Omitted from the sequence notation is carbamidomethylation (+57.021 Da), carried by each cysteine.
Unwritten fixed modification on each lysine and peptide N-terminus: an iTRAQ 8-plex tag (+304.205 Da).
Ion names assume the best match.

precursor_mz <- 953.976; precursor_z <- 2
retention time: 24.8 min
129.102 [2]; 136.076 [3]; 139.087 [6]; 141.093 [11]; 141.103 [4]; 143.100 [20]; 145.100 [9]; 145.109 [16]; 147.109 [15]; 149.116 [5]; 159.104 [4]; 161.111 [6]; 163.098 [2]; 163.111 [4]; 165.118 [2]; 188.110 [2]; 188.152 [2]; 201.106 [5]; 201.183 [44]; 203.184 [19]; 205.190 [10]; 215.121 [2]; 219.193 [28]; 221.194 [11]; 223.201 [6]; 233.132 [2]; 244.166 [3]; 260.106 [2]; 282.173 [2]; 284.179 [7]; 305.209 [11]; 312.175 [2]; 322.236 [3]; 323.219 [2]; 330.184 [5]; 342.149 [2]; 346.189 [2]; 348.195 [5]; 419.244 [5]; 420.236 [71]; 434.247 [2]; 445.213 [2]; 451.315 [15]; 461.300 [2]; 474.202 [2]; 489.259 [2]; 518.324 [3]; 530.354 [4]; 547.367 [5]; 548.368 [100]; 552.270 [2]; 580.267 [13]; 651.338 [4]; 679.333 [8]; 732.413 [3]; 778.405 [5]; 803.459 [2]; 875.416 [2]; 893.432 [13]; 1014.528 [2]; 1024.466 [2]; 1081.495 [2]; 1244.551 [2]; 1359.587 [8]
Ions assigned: Y immonium at 136.076; int CV at 260.106; cleaved tag at 305.209; b1 at 420.236; int VVDM at 445.213; y1 at 451.315; int CVVD at 474.202; y2-H2O at 530.354; y2 at 548.368; a2 at 552.270; b2 at 580.267; a3 at 651.338; b3 at 679.333; b4 at 778.405; b5-H2O at 875.416; b5 at 893.432; y6 at 1014.528; b6 at 1024.466; b7 at 1081.495; b8 at 1244.551; b9 at 1359.587
Candidate: N(deam)CVVDMGYDPK (99%)
Modified residues: deamidation on N1; Formula: C68[13C]14H131N19[15N]2O26S2; Explained intensity: 48%; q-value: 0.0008; Protein: Water-soluble carotenoid protein (MAE_18910, B0JWN3); Residues: 156-166

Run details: The sample was sourced from Microcystis aeruginosa. Recorded for this sample: strain: FACHB-905; material: cells; medium: BG-11 with varied phosphorus; time: 7 days; mixed conditions: phosphorus 5.4 mg/L (2 replicates), 0.054 mg/L (3 replicates), 0 mg/L (3 replicates); fraction: SCX fraction 5. The proteins had been digested by trypsin. The peptide ions were fragmented by HCD; the mass spectrometer was Q Exactive HF.